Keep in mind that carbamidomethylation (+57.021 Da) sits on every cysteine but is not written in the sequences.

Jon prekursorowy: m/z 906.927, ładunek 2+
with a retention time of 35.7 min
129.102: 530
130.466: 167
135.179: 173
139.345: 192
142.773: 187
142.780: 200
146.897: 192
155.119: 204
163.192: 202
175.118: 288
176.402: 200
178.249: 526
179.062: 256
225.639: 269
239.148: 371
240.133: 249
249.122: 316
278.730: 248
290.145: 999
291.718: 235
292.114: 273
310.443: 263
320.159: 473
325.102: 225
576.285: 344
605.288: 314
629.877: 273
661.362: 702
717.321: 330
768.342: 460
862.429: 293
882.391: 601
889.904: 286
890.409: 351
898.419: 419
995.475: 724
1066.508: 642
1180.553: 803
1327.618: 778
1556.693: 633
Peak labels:
| m/z | ion |
|---|---|
| 290.145 | y2 |
| 1180.553 | y10 |
| 1327.618 | y11 |
| 995.475 | y8 |
| 1066.508 | y9 |
| 1556.693 | y13 |
| 882.391 | y7 |
| 768.342 | y6 |
| 898.419 | precursor-NH3^2 |
| 239.148 | b2-H2O |
| 605.288 | y5 |
| 175.118 | y1 |
| 240.133 | b2-NH3 |
Candidate sequences: {"KQNDFNALNYSLDDR": "almost certain"}
Mods: none; Molecular formula: C77H117N23O28; Share of listed intensity explained: 48%; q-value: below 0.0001; Residues the ladder does not order: K1-Q2, N3-D4, S11-D13

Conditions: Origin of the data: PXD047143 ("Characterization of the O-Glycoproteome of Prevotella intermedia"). Species sampled: Prevotella intermedia ATCC 25611 = DSM 20706. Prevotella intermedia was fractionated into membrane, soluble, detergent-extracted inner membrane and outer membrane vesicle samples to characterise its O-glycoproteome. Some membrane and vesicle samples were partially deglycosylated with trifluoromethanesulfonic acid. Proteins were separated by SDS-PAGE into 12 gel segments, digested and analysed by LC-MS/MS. Sample conditions: strain: ATCC 25611. Peptides were generated by digestion with trypsin. The instrument in this experiment was Orbitrap Fusion Lumos.